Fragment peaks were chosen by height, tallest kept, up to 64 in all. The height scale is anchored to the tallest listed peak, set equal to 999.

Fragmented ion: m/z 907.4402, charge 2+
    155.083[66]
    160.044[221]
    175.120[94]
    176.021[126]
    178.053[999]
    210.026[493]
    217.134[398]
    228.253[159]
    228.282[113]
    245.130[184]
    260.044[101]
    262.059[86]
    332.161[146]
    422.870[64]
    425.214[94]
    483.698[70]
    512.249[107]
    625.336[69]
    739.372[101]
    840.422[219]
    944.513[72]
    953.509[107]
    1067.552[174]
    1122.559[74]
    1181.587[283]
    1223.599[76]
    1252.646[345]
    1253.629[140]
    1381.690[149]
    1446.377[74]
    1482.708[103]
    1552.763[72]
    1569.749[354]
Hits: {"PFSTEANNLTNLSSYR": 0.99}
Mods: none
Chemical formula: C78H120N22O28
Mass error: +0.9 ppm
Bond coverage: 13 of 15
Source protein: Carboxylic ester hydrolase (DBV15_00977, A0A4S2JE34)
Labelled peaks: a2 at 217.134; y14 at 1569.749; y11 at 1252.646; y10 at 1181.587; y7 at 840.422; b2 at 245.130; y9 at 1067.552; y12 at 1381.690; b3 at 332.161; y8 at 953.509; y4 at 512.249; y13 at 1482.708; y6 at 739.372; y3 at 425.214; y1 at 175.120; y5 at 625.336

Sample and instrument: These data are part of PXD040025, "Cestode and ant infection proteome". The sample analysed here came from Temnothorax nylanderi. Digestion: trypsin. Instrument used: Q Exactive HF. Fragmentation used: HCD.